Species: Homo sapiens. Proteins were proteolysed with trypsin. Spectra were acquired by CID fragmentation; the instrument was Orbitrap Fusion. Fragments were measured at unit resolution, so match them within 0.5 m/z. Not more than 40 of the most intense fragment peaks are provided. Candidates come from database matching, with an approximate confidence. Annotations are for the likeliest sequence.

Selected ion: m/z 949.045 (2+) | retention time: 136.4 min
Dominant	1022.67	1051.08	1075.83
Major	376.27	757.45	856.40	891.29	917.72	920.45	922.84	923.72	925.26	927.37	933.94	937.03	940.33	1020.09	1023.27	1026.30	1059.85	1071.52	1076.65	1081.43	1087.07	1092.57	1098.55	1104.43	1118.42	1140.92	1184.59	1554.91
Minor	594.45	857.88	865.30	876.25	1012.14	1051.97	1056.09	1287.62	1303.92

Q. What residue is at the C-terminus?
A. Lysine, K.

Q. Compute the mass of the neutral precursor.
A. It is 1896.075 Da, since (m/z − 1.00728) × 2 gives that value.

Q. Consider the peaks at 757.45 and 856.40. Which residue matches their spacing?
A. The residue mass of valine (V) is 99.07, which matches the gap of 98.95.

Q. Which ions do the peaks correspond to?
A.
mz,ion
376.27,y1
594.45,y3
757.45,y4
856.40,y5
1098.55,y7
1554.91,y11
1303.92,b9
940.33,prec-H2O^2

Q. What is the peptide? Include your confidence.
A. [TMT6plex]-ILTLENQVYSMK[TMT6plex] [almost certain, 99%]

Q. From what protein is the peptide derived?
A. Golgin subfamily A member 4 (GOLGA4, Q13439), residues 1587 to 1598.

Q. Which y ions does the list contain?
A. y1, y3, y4, y5, y7 and y11.